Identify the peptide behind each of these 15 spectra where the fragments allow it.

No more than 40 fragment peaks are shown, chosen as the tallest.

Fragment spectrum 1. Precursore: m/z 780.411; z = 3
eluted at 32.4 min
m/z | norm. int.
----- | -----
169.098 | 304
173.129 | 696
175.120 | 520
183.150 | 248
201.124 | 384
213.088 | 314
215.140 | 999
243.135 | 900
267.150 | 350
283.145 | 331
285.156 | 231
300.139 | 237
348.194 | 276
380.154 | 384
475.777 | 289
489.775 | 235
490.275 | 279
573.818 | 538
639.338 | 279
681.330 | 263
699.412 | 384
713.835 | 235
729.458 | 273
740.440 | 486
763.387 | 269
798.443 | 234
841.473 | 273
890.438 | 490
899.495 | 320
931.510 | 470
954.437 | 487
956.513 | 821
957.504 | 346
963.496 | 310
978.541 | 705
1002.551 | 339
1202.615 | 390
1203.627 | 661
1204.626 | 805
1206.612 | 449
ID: [Acetyl]-VTLRLDTHPAMVTVLEM[Oxidation]GAAR, probability 35%
Precursor neutral mass: 2338.211 Da
Marked peaks: 175.120: y1, 763.387: y7, 963.496: y9, 243.135: b2, 740.440: b6, 841.473: b7, 978.541: b8, 489.775: b8 2+, 573.818: b10 2+, 639.338: b11 2+, 899.495: y9-CH4SO, 215.140: a2, 300.139: internal-PAM, 490.275: b8 2+ iso1

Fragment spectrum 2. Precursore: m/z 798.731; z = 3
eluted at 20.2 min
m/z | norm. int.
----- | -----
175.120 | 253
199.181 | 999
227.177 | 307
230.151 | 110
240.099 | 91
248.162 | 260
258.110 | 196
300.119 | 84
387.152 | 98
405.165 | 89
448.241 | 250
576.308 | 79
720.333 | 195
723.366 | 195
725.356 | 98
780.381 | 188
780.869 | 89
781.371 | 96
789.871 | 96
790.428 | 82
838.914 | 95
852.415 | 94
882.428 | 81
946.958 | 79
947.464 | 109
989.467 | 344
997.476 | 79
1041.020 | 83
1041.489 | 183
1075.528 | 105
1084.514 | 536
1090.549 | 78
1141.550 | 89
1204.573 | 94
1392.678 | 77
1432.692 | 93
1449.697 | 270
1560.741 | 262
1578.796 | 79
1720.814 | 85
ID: IISSTESVQGSTSKHEFQAETK, probability 99%
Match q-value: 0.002; Source protein: Heat shock protein 75 kDa, mitochondrial (TRAP1, Q12931); Residues: 74-95; Precursor neutral mass: 2393.171 Da; Specificity: one end was not made by the enzyme
Marked peaks: 248.162: y2, 448.241: y4, 576.308: y5, 723.366: y6, 852.415: y7, 989.467: y8, 1392.678: y12, 1449.697: y13, 725.356: y13 2+, 838.914: y15 2+, 882.428: y16 2+, 946.958: y17 2+, 997.476: y18 2+, 1084.514: y20 2+, 227.177: b2, 230.151: y2-H2O, 1432.692: y13-NH3, 1560.741: y14-NH3, 780.381: y14-H2O 2+, 780.869: y14-NH3 2+, 199.181: a2, 405.165: internal-SSTE, 781.371: y14-NH3 2+ iso1, 947.464: y17 2+ iso1

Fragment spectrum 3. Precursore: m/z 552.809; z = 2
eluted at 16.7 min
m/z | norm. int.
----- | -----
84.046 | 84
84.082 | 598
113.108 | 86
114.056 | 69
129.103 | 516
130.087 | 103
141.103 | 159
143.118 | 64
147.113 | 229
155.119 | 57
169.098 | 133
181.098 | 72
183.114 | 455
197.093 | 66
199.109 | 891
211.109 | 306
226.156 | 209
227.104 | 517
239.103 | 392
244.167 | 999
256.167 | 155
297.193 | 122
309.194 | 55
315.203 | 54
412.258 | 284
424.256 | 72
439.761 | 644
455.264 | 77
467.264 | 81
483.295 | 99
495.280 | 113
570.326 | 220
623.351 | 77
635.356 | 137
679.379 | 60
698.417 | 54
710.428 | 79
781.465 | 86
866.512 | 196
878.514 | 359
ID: [Delta:H(2)C(2)]-PDPAKSAPAPK, probability 90%
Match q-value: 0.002; Precursor neutral mass: 1103.603 Da
Marked peaks: 147.113: y1, 244.167: y2, 315.203: y3, 412.258: y4, 483.295: y5, 570.326: y6, 698.417: y7, 866.512: y9, 239.103: b2, 129.103: y1-H2O, 130.087: y1-NH3, 226.156: y2-H2O, 297.193: y3-H2O, 211.109: a2, 455.264: internal-PAKSA, 84.082: imm. K-NH3

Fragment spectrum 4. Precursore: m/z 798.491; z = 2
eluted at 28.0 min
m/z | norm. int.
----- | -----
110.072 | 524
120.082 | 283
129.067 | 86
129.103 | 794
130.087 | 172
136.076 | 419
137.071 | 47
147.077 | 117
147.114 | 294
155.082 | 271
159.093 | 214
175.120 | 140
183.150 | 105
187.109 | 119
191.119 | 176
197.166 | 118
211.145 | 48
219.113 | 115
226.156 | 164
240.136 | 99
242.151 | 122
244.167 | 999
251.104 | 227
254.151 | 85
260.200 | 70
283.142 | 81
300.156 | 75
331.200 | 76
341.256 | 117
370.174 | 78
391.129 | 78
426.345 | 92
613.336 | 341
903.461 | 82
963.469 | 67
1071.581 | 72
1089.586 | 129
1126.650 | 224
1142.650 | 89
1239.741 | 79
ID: KVLIQTK[Formyl]ATDILPK, probability 40%
Precursor neutral mass: 1594.967 Da
Marked peaks: 147.114: y1, 244.167: y2, 1142.650: y10, 341.256: b3, 1126.650: b10, 1239.741: b11, 129.103: y1-H2O, 130.087: y1-NH3, 226.156: y2-H2O, 211.145: b2-NH3

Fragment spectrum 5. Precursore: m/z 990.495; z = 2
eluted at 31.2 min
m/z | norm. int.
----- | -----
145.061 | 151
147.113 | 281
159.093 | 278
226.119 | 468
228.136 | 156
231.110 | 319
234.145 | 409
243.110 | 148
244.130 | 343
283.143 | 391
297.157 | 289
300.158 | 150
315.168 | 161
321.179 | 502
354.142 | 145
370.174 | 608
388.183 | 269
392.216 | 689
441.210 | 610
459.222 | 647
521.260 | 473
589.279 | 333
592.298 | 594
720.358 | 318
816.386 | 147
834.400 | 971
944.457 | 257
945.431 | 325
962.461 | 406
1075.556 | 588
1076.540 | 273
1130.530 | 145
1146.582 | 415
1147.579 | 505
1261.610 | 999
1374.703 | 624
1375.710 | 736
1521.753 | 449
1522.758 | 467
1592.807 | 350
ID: SGSK[Formyl]AFLDALQNQAEASSK, probability 90%
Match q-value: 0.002; Source protein: Heat shock protein 75 kDa, mitochondrial (TRAP1, Q12931); Residues: 178-196; Precursor neutral mass: 1978.975 Da
Marked peaks: 147.113: y1, 234.145: y2, 321.179: y3, 392.216: y4, 521.260: y5, 592.298: y6, 720.358: y7, 962.461: y9, 1075.556: y10, 1261.610: y12, 1374.703: y13, 1521.753: y14, 1592.807: y15, 145.061: b2, 388.183: b4, 459.222: b5, 834.400: b8, 1146.582: b11, 944.457: y9-H2O, 945.431: y9-NH3, 370.174: b4-H2O, 441.210: b5-H2O, 816.386: b8-H2O, 226.119: internal-SK[Formyl]-H2O, 228.136: internal-K[Formyl]A, 243.110: internal-QN, 244.130: internal-SK[Formyl], 297.157: internal-SK[Formyl]A-H2O, 300.158: internal-LDA, 315.168: internal-SK[Formyl]A, 1147.579: b11 iso1, 1375.710: y13 iso1, 1522.758: y14 iso1

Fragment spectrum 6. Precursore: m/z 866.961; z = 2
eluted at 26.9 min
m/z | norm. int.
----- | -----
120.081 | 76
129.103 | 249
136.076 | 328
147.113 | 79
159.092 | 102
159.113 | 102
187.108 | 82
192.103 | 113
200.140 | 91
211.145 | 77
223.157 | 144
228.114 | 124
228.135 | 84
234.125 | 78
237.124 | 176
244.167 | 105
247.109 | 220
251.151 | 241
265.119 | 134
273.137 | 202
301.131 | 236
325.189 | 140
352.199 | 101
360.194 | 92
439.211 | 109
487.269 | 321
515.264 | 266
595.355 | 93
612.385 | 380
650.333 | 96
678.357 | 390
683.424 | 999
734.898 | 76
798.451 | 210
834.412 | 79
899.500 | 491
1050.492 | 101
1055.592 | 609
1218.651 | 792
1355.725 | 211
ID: YTLHYK[Formyl]TDAPLNIR, probability 90%
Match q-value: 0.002; Source protein: Heat shock protein 75 kDa, mitochondrial (TRAP1, Q12931); Residues: 327-340; Precursor neutral mass: 1731.907 Da
Marked peaks: 612.385: y5, 683.424: y6, 798.451: y7, 899.500: y8, 1055.592: y9, 1218.651: y10, 1355.725: y11, 678.357: y11 2+, 734.898: y12 2+, 265.119: b2, 515.264: b4, 834.412: b6, 1050.492: b8, 595.355: y5-NH3, 247.109: b2-H2O, 360.194: b3-H2O, 237.124: a2, 487.269: a4, 200.140: internal-LN-CO, 211.145: internal-PL, 223.157: internal-LH-CO, 228.135: internal-LN, 251.151: internal-LH, 273.137: internal-HY-CO, 301.131: internal-HY, 325.189: internal-PLN, 352.199: internal-TLH, 136.076: imm. Y

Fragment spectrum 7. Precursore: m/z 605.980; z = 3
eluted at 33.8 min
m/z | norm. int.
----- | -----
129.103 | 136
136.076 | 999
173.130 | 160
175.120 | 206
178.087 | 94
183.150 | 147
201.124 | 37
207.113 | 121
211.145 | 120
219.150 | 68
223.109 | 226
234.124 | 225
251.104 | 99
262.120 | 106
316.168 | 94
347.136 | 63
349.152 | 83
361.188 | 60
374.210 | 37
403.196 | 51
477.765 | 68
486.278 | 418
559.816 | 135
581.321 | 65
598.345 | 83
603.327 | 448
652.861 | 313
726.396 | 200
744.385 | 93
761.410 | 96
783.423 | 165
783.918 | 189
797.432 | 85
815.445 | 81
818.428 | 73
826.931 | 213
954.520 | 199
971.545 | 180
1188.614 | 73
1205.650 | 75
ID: YSNFVSFPLYLN[Ammonia-loss]GRR, probability 70%
Precursor neutral mass: 1814.918 Da
Marked peaks: 175.120: y1, 598.345: y5, 761.410: y6, 971.545: y8, 486.278: y8 2+, 559.816: y9 2+, 1205.650: y10, 603.327: y10 2+, 652.861: y11 2+, 726.396: y12 2+, 783.423: y13 2+, 826.931: y14 2+, 251.104: b2, 581.321: y5-NH3, 744.385: y6-NH3, 954.520: y8-NH3, 477.765: y8-NH3 2+, 1188.614: y10-NH3, 818.428: y14-NH3 2+, 347.136: b3-H2O, 223.109: a2, 183.150: internal-PL-CO, 211.145: internal-PL, 234.124: internal-NF-CO, 262.120: internal-NF, 349.152: internal-SNF, 361.188: internal-NFV, 374.210: internal-PLY, 136.076: imm. Y, 783.918: y13 2+ iso1

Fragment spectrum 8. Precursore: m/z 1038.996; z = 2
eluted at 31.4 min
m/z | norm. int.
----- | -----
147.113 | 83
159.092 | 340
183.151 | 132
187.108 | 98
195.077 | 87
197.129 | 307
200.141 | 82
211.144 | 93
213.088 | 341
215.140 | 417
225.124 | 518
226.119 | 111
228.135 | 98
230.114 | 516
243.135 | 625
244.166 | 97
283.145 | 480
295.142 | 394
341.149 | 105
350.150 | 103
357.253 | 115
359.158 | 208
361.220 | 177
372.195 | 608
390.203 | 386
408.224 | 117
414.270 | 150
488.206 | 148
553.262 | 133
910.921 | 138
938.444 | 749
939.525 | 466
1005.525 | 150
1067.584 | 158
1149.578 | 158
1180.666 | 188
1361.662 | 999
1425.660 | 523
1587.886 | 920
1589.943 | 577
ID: [Acetyl]-SIFYVPDM[Oxidation]KPSMFDVSR, probability 35%
Precursor neutral mass: 2075.977 Da
Marked peaks: 361.220: y3, 938.444: y8, 1425.660: y12, 243.135: b2, 390.203: b3, 1149.578: y10-CH4SO, 1361.662: y12-CH4SO, 225.124: b2-H2O, 372.195: b3-H2O, 215.140: a2

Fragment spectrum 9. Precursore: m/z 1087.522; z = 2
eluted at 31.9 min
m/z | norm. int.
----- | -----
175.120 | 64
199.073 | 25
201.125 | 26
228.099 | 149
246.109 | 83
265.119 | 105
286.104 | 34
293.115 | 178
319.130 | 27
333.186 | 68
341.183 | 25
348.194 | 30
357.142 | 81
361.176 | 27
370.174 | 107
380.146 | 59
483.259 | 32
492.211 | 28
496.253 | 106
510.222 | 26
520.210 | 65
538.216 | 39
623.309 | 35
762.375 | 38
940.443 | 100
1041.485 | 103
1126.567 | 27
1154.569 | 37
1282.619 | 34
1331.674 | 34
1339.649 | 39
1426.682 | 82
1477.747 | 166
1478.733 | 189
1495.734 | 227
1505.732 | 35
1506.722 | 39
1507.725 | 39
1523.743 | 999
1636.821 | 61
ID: YESSALPSGQLTSLS[Formyl]EYASR, probability 45%; alternatively YESSALPSGQLTS[Formyl]LSEYASR, probability 45%
The fragments leave the site open.
Source protein: Heat shock protein 75 kDa, mitochondrial (TRAP1, Q12931); Residues: 470-489; Precursor neutral mass: 2173.029 Da
Marked peaks (top candidate): 175.120: y1, 333.186: y3, 496.253: y4, 940.443: y8, 1041.485: y9, 1154.569: y10, 1282.619: y11, 1339.649: y12, 1426.682: y13, 1523.743: y14, 762.375: y14 2+, 1636.821: y15, 293.115: b2, 380.146: b3, 538.216: b5, 1505.732: y14-H2O, 1506.722: y14-NH3, 520.210: b5-H2O, 265.119: a2, 510.222: a5, 201.125: internal-SL, 228.099: internal-SSA-H2O, 246.109: internal-SSA, 370.174: internal-PSGQ, 483.259: internal-PSGQL, 1507.725: y14-NH3 iso1

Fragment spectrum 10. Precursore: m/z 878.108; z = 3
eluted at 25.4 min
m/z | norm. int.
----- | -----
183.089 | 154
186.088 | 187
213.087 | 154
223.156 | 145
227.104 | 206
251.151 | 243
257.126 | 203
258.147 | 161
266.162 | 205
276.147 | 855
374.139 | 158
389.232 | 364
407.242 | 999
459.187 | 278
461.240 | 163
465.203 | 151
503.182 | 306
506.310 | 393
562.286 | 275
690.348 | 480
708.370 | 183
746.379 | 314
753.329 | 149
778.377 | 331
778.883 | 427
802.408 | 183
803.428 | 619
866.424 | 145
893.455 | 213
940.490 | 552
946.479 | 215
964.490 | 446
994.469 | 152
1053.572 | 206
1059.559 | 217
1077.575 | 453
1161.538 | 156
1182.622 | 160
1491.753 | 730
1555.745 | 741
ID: unknown
Precursor neutral mass: 2631.302 Da

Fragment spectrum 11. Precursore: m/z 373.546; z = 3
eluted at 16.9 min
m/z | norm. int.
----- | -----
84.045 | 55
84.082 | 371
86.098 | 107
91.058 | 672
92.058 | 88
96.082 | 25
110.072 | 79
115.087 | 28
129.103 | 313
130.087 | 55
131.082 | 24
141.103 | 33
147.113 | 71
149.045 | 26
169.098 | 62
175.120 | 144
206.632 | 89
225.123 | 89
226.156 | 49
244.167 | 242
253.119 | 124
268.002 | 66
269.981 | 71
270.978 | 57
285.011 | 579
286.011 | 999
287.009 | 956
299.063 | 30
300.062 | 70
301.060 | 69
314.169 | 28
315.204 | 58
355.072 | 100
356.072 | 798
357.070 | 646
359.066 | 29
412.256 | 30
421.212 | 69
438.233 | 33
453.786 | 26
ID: [Delta:H(2)C(2)]-PEPAKSAPAPK, probability 40%
Precursor neutral mass: 1117.616 Da
Marked peaks: 147.113: y1, 244.167: y2, 315.204: y3, 412.256: y4, 206.632: y4 2+, 253.119: b2, 421.212: b4, 438.233: b9 2+, 129.103: y1-H2O, 130.087: y1-NH3, 226.156: y2-H2O, 96.082: a1, 225.123: a2, 84.045: imm. E-H2O, 84.082: imm. K-NH3

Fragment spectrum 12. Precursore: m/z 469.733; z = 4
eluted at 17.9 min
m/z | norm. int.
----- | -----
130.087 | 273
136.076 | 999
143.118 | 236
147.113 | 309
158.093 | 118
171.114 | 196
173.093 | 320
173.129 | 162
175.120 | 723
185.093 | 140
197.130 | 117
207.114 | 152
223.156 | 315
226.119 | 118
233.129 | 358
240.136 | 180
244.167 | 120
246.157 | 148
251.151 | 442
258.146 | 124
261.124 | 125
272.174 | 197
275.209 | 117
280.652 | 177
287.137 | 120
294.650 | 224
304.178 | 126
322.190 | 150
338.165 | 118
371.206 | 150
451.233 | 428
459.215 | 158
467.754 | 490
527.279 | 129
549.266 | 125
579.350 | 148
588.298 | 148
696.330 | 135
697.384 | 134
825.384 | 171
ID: HLAEHSPYYEAM[Oxidation]K[Formyl]KK, probability 75%
Precursor neutral mass: 1874.903 Da
Marked peaks: 147.113: y1, 275.209: y2, 251.151: b2, 322.190: b3, 451.233: b4, 226.119: b4 2+, 588.298: b5, 294.650: b5 2+, 338.165: b6 2+, 130.087: y1-NH3, 304.178: b3-H2O, 459.215: b8-H2O 2+, 223.156: a2, 185.093: internal-SP, 233.129: internal-PY-CO, 261.124: internal-PY, 136.076: imm. Y

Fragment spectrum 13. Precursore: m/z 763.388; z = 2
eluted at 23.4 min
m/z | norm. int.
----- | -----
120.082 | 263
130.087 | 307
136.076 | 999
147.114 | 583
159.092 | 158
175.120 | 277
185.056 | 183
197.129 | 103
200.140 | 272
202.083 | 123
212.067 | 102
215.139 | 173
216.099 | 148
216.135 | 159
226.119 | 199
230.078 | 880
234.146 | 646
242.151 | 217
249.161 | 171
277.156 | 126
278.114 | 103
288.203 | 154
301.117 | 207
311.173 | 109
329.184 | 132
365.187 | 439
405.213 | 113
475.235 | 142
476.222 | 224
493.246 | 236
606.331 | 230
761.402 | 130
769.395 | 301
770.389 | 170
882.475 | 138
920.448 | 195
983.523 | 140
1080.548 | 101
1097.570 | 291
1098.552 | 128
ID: not identified
Precursor neutral mass: 1524.761 Da

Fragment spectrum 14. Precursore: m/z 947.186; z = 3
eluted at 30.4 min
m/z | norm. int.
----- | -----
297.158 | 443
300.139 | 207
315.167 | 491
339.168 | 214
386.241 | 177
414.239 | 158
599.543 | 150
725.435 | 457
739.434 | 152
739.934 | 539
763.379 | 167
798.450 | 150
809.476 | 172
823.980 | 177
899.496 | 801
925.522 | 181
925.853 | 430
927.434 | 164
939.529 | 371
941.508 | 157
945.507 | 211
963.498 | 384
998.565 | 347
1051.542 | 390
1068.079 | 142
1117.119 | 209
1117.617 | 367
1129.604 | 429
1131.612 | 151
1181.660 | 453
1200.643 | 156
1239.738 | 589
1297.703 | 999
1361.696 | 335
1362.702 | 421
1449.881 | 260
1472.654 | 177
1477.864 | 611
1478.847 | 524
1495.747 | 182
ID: VTNVKVTLRLDTHPAMVTVLEM[Oxidation]GAAR selected as M+1, probability 60%
Precursor neutral mass: 2838.536 Da (M+1 peak)
Marked peaks: 763.379: y7, 963.498: y9, 1361.696: y13, 315.167: b3, 414.239: b4, 1239.738: b11, 1477.864: b13, 739.434: b13 2+, 798.450: y8-CH4SO, 899.496: y9-CH4SO, 998.565: y10-CH4SO, 1129.604: y11-CH4SO, 1200.643: y12-CH4SO, 1297.703: y13-CH4SO, 297.158: b3-H2O, 386.241: a4, 925.522: parent-CH4SO 3+, 300.139: internal-PAM, 739.934: b13 2+ iso1, 925.853: parent-CH4SO 3+ iso1, 1362.702: y13 iso1

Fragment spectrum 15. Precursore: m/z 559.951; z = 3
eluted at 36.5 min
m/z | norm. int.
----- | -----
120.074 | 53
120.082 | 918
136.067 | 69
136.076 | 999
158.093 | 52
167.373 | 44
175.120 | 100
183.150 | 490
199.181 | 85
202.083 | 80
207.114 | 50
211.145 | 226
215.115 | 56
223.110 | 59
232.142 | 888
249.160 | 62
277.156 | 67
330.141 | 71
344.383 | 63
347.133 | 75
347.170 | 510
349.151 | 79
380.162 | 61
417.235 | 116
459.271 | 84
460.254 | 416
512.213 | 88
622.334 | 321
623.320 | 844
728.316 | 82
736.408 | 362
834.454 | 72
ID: YSNFVSFPLYLN[Deamidated]GR, probability 99%
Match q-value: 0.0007; Source protein: Heat shock protein 75 kDa, mitochondrial (TRAP1, Q12931); Residues: 277-290; Precursor neutral mass: 1676.831 Da
Marked peaks: 175.120: y1, 232.142: y2, 347.170: y3, 460.254: y4, 623.320: y5, 736.408: y6, 417.235: y7 2+, 512.213: b4, 158.093: y1-NH3, 215.115: y2-NH3, 330.141: y3-NH3, 223.110: a2, 183.150: internal-PL-CO, 202.083: internal-SN, 211.145: internal-PL, 249.160: internal-LY-CO, 277.156: internal-LY, 349.151: internal-SNF, 120.082: imm. F, 136.076: imm. Y

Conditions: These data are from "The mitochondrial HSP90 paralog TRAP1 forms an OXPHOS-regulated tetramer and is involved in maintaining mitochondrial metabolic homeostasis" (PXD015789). The sample derives from Homo sapiens. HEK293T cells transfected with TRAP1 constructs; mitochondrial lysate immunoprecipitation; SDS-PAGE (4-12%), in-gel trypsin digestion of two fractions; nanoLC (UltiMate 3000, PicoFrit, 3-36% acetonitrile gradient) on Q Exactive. The sample: strain: HEK293T; material: mitochondrial lysate pull-down; treatment: bait: TRAP1 wild type. The digestion used trypsin. Fragmentation: HCD; instrument: Q Exactive.